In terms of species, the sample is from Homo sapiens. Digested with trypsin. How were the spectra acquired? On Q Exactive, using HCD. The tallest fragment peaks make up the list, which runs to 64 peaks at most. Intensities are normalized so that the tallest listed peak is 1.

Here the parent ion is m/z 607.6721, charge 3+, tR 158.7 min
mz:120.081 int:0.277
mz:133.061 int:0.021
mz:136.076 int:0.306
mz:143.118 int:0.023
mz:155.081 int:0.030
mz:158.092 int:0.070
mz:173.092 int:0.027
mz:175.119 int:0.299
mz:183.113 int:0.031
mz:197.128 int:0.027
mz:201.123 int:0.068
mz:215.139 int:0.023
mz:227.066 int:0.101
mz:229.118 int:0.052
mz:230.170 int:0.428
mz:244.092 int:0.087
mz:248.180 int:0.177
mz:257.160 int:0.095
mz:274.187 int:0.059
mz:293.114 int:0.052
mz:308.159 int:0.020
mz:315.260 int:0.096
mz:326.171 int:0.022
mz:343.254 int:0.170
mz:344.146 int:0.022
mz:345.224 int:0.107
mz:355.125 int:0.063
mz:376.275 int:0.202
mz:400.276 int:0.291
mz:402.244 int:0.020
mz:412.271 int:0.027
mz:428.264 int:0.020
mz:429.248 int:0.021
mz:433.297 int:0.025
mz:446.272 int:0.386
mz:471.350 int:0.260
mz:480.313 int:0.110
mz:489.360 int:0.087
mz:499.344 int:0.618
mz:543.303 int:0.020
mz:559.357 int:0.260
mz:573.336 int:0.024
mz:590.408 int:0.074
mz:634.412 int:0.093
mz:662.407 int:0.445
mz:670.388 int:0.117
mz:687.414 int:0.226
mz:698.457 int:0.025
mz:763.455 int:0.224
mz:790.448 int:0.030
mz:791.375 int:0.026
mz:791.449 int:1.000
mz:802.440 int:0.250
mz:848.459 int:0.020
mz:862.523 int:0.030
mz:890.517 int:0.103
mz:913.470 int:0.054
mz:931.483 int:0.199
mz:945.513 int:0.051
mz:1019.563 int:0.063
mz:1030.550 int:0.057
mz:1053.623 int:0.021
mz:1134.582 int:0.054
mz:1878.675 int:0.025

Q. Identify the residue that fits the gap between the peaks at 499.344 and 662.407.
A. Spacing 163.063 -> tyrosine (Y), residue mass 163.063.

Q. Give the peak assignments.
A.
175.119	y(1)
274.187	y(2)
345.224	y(3)
446.272	y(4)
559.357	y(5)
687.414	y(6)
802.440	y(7)
931.483	y(8)
1030.550	y(9)
343.254	b(1)
400.276	b(2)
499.344	b(3)
662.407	b(4)
791.449	b(5)
890.517	b(6)
1019.563	b(7)
1134.582	b(8)
158.092	y(1)-NH3
257.160	y(2)-NH3
428.264	y(4)-H2O
429.248	y(4)-NH3
670.388	y(6)-NH3
913.470	y(8)-H2O
315.260	a(1)
471.350	a(3)
634.412	a(4)
763.455	a(5)
862.523	a(6)
155.081	int TA-H2O
173.092	int TA
197.128	int IT-H2O
201.123	int EV-CO
215.139	int IT
229.118	int EV
244.092	int DQ
293.114	int YE
344.146	int VED
136.076	immonium Y
230.170	cleaved tag

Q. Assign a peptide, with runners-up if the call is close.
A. [TMT6plex]-LGVYEVEDQITAVR (confidence 0.99)

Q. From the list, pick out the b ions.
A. b1, b2, b3, b4, b5, b6, b7 and b8.

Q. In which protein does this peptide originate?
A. Prolyl endopeptidase FAP (FAP, Q12884), residues 592 to 605.

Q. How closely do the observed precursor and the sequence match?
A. The calculated value is m/z 607.6700, and the resulting error is +3.4 ppm.

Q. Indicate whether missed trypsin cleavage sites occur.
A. None present.